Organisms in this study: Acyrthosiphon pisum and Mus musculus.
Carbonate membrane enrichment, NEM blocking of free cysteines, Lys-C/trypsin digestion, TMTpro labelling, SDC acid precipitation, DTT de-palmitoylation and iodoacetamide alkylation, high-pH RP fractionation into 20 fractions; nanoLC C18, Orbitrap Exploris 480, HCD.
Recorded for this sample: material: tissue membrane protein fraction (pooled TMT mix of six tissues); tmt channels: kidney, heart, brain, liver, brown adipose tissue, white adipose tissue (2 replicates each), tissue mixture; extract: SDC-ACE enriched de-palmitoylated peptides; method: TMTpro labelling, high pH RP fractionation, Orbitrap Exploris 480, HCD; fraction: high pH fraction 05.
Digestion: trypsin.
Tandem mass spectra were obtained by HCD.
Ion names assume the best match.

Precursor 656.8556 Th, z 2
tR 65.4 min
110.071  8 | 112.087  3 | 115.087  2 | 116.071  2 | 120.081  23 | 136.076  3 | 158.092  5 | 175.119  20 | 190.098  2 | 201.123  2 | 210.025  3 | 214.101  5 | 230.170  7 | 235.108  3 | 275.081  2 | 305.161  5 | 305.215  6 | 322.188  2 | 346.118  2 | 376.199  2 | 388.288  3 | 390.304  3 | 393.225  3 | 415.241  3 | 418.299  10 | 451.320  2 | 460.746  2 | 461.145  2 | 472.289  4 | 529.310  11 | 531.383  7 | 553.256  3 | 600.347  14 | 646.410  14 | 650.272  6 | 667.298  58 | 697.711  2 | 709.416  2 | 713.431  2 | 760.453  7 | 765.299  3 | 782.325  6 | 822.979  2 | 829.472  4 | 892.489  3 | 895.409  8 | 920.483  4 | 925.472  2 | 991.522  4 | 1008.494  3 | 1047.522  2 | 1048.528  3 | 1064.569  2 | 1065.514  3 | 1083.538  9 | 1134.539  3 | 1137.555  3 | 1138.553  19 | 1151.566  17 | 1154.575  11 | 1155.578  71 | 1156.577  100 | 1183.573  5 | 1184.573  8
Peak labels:
667.298 y5
120.081 imm(F)
175.119 y1
646.410 b3
418.299 b1
895.409 y7
760.453 b4
531.383 b2
650.272 y5-NH3
305.215 whole tag
782.325 y6
305.161 y2-NH3
158.092 y1-NH3
991.522 b6
920.483 b5
390.304 a1
553.256 y4
765.299 y6-NH3
393.225 y3
112.087 imm(R-NH3)
892.489 a5
322.188 y2
346.118 internal NC[Carbamidomethyl]A
376.199 y3-NH3
461.145 internal DNC[Carbamidomethyl]A
Possible peptides:
1) [TMTpro]-LIDNC[Carbamidomethyl]AFR	high, 99%
Molecular formula: C51[13C]7H94N14[15N]2O16S
Matched intensity: 37%
Backbone bonds with an ion: 7 of 7
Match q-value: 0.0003
Order taken from the database: none